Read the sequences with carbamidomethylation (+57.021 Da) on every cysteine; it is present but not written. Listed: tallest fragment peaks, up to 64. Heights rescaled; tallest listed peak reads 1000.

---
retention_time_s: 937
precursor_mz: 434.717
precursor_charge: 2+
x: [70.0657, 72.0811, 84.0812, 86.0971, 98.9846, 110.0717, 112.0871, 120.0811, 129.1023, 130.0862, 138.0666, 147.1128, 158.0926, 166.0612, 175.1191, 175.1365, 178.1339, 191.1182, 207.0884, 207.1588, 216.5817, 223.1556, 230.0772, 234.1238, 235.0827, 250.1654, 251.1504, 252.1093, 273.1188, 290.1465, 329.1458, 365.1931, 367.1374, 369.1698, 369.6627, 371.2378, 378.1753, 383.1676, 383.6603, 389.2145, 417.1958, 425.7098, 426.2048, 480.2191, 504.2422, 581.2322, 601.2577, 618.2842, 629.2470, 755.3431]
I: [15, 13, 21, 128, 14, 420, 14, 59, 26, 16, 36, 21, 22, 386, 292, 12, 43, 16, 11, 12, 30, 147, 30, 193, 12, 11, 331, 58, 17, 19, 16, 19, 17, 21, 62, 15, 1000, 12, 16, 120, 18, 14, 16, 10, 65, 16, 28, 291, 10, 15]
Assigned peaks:
175.1191: y1
290.1465: y2
389.2145: y3
504.2422: y4
618.2842: y5
755.3431: y6
378.1753: y6^2
251.1504: b2
365.1931: b3
480.2191: b4
158.0926: y1-NH3
273.1188: y2-NH3
601.2577: y5-NH3
369.1698: y6-H2O^2
369.6627: y6-NH3^2
223.1556: a2
425.7098: p-H2O^2
426.2048: p-NH3^2
230.0772: int(ND)
252.1093: int(HN)
329.1458: int(NDV)
367.1374: int(HND)
72.0811: Imm-V
86.0971: Imm-L/I
110.0717: Imm-H
112.0871: Imm-R-NH3
Best hit: IHNDVDR
Conf.: 99%
Modifications: none | Share of listed intensity explained: 76% | Protein: Galectin-2 (Lgals2, Q9CQW5) | Residues: 24-30 | Taxon: Mus musculus | Measured neutral mass: 867.419 Da

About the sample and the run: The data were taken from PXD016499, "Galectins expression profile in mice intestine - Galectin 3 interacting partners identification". Taxon: Mus musculus. Digestion enzyme: trypsin. Precursor fragmentation: HCD.